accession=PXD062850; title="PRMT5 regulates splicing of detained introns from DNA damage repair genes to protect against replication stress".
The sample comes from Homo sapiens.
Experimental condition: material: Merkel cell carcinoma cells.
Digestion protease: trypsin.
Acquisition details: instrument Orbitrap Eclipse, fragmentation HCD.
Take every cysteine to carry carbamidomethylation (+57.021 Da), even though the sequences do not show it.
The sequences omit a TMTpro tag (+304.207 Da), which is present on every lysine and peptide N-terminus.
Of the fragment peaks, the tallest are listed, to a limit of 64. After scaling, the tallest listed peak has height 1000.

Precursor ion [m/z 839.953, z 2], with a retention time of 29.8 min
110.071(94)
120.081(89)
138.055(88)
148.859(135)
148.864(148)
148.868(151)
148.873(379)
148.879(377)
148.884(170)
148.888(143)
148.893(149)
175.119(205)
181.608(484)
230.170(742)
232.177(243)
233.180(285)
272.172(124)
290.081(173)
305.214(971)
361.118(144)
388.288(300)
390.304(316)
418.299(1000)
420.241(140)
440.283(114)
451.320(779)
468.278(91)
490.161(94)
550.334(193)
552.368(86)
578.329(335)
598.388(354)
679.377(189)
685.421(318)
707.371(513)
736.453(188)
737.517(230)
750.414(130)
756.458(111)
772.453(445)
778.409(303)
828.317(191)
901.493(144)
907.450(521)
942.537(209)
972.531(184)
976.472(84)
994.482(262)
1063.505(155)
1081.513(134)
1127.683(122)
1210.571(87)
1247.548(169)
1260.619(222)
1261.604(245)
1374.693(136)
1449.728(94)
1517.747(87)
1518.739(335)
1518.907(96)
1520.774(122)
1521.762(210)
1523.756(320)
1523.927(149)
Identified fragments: imm. F at 120.081 | int(CE) at 290.081 | tag ion at 305.214 | int(CEA) at 361.118 | a1 at 390.304 | b1 at 418.299 | y1 at 451.320 | int(CEAE) at 490.161 | a2 at 550.334 | b2 at 578.329 | y2 at 598.388 | a3 at 679.377 | y3 at 685.421 | b3 at 707.371 | a4 at 750.414 | y4 at 772.453 | b4 at 778.409 | y5 at 901.493 | b5 at 907.450 | y6 at 972.531 | b6-H2O at 976.472 | b6 at 994.482 | b7-H2O at 1063.505 | b7 at 1081.513 | b8-H2O at 1210.571 | y8 at 1261.604
Candidate peptides:
  LCEAESSFK [very strong]
Modified residues: only the fixed ones
Backbone bonds with an ion: 8 of 8
Measured neutral mass: 1677.891 Da